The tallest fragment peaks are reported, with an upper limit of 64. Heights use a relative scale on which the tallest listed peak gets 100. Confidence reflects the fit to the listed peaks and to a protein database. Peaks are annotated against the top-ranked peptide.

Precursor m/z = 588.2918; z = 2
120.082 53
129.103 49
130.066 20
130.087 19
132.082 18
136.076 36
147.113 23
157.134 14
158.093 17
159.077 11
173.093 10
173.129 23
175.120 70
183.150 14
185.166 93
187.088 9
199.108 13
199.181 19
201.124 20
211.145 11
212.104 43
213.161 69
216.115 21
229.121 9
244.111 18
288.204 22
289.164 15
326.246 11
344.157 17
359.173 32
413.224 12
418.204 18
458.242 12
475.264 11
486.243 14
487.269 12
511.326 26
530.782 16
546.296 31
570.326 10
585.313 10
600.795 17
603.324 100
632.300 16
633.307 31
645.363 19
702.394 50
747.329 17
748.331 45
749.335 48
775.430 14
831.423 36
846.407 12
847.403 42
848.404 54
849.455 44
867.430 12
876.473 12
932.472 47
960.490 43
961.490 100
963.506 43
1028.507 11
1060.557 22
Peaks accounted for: 175.12 -> y1 +R | 288.20 -> y2 +L | 546.30 -> y4 +EE | 645.36 -> y5 +V | 831.42 -> y7 +GE | 932.47 -> y8 +T | 244.11 -> b2 +GW | 158.09 -> y1-NH3 | 216.12 -> a2
Match: GWTGEVEELR
Reliability: confident, 99%
Theoretical neutral mass: 1174.5619 Da
Error: +6.1 ppm
Bond coverage: 6 of 9
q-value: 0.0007
Measured neutral mass: 1174.569 Da
Order taken from the database: G1-W2, G4-E5

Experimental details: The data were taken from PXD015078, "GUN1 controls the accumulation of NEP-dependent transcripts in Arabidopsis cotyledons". Source species: Arabidopsis thaliana. The sample: strain: Col-0; genotype: wild type; material: seedlings (cotyledons); treatment: none (no lincomycin); time: 6 days after sowing; extract: soluble protein fraction. Protease: trypsin. Run on Q Exactive.